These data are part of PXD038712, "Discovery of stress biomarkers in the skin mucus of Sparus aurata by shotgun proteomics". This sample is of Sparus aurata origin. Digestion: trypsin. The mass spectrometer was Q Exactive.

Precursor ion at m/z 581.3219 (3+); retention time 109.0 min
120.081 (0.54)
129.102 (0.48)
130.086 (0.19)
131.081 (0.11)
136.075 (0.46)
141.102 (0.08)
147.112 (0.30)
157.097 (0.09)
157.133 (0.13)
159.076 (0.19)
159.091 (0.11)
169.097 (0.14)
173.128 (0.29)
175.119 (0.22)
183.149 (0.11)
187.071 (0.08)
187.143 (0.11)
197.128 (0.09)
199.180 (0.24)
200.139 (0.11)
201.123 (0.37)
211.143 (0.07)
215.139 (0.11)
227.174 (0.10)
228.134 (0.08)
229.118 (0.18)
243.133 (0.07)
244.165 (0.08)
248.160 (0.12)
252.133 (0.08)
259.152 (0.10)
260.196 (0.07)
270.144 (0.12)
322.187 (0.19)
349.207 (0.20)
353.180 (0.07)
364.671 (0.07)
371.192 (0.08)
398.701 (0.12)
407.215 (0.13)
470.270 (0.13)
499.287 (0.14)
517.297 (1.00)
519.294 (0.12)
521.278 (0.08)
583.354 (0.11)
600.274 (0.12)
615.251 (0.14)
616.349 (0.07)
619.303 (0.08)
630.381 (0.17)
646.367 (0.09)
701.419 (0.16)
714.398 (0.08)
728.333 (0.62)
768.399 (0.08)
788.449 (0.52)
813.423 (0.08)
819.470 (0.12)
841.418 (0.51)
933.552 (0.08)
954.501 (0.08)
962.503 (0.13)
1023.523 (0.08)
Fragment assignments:
147.112  y1 +K
248.160  y2 +T
349.207  y3 +T
517.297  y5 +PA
259.152  y5^2
630.381  y6 +L
701.419  y7 +A
788.449  y8 +S
201.123  b2 +LS
600.274  b5 +DHF
728.333  b6 +Q
364.671  b6^2
841.418  b7 +L
954.501  b8 +L
129.102  y1-18
130.086  y1-17
499.287  y5-18
1023.523  b9-18
173.128  a2
813.423  a7
131.081  int. SA-28
141.102  int. PA-28
159.076  int. SA
169.097  int. PA
183.149  int. LP-28
199.180  int. LL-28
211.143  int. LP
227.174  int. LL
252.133  int. PAT-18
270.144  int. PAT
371.192  int. PATT
120.081  immonium F
Ranked matches:
  LSDHFQLLSALPATTK (99%)
Modifications: none | Elemental formula: C79H128N20O24 | Monoisotopic mass: 1740.9410 Da | Error: +1.6 ppm | Backbone bonds with an ion: 11 of 15